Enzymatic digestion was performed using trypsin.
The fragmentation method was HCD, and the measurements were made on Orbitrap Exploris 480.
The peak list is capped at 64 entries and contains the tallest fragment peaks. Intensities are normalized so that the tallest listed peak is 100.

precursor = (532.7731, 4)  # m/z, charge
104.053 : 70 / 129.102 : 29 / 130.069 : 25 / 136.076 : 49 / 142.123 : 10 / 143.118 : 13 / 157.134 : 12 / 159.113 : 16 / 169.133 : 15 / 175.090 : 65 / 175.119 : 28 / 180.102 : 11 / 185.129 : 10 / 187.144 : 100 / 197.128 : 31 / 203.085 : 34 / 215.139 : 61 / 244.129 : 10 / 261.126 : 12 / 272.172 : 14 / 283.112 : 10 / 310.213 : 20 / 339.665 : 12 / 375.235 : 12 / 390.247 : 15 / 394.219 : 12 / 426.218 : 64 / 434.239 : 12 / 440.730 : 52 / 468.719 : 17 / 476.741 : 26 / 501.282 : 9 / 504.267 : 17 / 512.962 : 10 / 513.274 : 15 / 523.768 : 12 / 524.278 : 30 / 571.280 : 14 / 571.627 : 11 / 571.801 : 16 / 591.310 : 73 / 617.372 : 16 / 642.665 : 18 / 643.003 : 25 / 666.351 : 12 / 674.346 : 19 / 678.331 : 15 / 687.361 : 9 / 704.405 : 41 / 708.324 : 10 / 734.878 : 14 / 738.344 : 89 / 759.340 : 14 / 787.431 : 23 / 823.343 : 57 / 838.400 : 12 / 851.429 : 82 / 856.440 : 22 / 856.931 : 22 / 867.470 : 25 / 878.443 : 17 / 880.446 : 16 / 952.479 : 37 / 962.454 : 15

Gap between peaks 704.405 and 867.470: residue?
The two peaks differ by 163.065; this matches tyrosine (Y), residue mass 163.063.

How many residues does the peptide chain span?
Length: 19 residues.

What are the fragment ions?
y1 +R (175.119); y3 +SK (390.247); y5 +NL (617.372); y6 +S (704.405); y7 +Y (867.470); y7++ (434.239); y9++ +GT (513.274); y12++ +TND (678.331); y13++ +L (734.878); y15++ +DK (856.440); y17+++ +TI (642.665); y18+++ +A (666.351); b2 +MA (203.085); y9-H2O++ (504.267); a2 (175.090); immonium M (104.053); immonium Y (136.076); y17+++ iso1 (643.003)

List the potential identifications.
MATIDKLTNDGTYSNLSKR
Confidence: 99%
Another precursor seems to contribute: LTLM[+15.9949]SESLR, 2+, precursor 533.29. Ions: b2 (215.139); y3 (375.235); y5 (591.310); y6 (738.344); y7 (851.429); y8 (952.479)